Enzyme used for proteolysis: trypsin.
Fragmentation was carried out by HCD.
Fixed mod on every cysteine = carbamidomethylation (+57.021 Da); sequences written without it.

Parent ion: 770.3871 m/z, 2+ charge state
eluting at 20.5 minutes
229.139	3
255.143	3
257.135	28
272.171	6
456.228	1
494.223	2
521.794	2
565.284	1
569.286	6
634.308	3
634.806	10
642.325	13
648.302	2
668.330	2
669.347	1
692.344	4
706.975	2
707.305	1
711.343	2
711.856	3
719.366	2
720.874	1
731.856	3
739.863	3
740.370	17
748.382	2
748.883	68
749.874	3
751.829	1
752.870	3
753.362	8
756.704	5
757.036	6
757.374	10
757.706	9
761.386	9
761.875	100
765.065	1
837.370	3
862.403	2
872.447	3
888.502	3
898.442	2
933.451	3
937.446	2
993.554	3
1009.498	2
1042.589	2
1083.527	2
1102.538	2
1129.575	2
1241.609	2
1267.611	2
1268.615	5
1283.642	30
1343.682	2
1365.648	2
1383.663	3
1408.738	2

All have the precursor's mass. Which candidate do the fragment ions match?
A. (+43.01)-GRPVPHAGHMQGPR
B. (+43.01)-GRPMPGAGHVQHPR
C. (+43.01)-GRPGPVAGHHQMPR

C

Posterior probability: 99%
What each peak is: {"a2": 229.139, "y2-NH3": 255.143, "b2": 257.135, "y2": 272.171, "y10++": 565.284, "b11++": 569.286, "b12++": 634.806, "y12++": 642.325, "y5": 668.330, "y13-NH3++": 711.856, "parent-H2O++": 761.386, "parent-NH3++": 761.875, "y7": 862.403, "b9": 872.447, "y8": 933.451, "b10": 1009.498, "y10": 1129.575, "b12": 1268.615, "y12": 1283.642, "b13": 1365.648}